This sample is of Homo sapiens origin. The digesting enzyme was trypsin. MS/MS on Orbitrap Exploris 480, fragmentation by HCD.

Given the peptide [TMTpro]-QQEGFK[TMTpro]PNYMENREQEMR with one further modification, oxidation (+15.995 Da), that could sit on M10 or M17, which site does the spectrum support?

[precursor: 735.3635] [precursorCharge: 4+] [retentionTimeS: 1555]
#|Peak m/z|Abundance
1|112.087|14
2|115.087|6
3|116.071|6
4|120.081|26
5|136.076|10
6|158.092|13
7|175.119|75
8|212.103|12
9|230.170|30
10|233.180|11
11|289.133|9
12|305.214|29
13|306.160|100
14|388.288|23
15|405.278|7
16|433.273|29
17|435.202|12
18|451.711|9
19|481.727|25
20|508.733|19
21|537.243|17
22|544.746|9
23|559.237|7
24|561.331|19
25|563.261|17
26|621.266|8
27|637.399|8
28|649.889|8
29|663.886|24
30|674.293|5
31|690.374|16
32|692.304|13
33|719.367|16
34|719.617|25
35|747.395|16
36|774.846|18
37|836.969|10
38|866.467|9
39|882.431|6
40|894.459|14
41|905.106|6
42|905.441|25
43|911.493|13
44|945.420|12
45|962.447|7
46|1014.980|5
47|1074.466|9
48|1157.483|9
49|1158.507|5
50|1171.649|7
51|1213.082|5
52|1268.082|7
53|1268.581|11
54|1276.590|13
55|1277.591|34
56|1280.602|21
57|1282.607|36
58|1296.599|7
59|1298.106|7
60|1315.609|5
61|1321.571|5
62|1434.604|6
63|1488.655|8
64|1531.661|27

ion(s): y2 at 306.160, y7++ at 481.727 and y4 at 563.261 | fits: M10 | does not fit: M17. M10 is the site: [TMTpro]-QQEGFK[TMTpro]PNYM[Oxidation]ENREQEMR.

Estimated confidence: 99%
Annotated peaks: imm R-NH3 at 112.087, imm F at 120.081, imm Y at 136.076, y1-NH3 at 158.092, y1 at 175.119, int. PN at 212.103, y2-NH3 at 289.133, whole tag at 305.214, y2 at 306.160, a1 at 405.278, b1 at 433.273, y3 at 435.202, y7++ at 481.727, y8-H2O++ at 537.243, b2 at 561.331, y4 at 563.261, int. GFK[TMTpro] at 637.399, b6++ at 663.886, y5-H2O at 674.293, b3 at 690.374, y5 at 692.304, prec-CH4SO++++ at 719.367, prec-CH4SO++++ iso1 at 719.617, b4 at 747.395, a5 at 866.467, b5 at 894.459, y7-NH3 at 945.420, y7 at 962.447, y8-NH3 at 1074.466